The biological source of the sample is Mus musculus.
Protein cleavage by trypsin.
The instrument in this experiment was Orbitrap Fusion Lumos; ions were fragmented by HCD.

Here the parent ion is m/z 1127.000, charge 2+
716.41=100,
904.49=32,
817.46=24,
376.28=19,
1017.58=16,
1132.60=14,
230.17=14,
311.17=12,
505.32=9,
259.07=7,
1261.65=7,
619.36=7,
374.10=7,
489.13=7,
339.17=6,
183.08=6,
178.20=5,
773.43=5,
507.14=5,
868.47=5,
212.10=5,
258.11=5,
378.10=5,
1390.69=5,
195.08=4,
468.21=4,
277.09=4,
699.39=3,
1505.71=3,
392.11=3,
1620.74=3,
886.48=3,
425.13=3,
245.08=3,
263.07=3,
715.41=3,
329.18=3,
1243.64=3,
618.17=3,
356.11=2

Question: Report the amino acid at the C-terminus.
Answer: Lysine, written K.

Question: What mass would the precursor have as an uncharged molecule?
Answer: 2251.985 Da. Working: subtract the proton mass 1.00728 from the m/z, then multiply by 2.

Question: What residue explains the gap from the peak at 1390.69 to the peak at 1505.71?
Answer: Observed 115.02, residue mass 115.03, matched to aspartate (D).

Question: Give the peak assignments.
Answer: y1 +K[TMT6plex] (376.28); y2 +E (505.32); y3 +N (619.36); y4 +P (716.41); y5 +T (817.46); y6 +S (904.49); y7 +L (1017.58); y8 +D (1132.60); y9 +E (1261.65); y10 +E (1390.69); y11 +D (1505.71); y12 +D (1620.74); b3 +EAG (258.11); y4-NH3 (699.39); y6-H2O (886.48); y9-H2O (1243.64); b2-H2O (183.08); b4-H2O (339.17); b5-H2O (468.21); internal-PN (212.10); internal-DE (245.08); internal-EM[Oxidation]-H2O (259.07); internal-M[Oxidation]D (263.07); internal-EM[Oxidation] (277.09); internal-EM[Oxidation]D-H2O (374.10); internal-M[Oxidation]DD (378.10); internal-EM[Oxidation]D (392.11); internal-EM[Oxidation]DD (507.14); whole tag (230.17)

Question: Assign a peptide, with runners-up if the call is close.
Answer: EAGVEM[Oxidation]DDEEDLSTPNEK[TMT6plex]
Assignment confidence: secure

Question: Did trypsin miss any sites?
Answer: None were missed.

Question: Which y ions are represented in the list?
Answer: y1, y2, y3, y4, y5, y6, y7, y8, y9, y10, y11 and y12.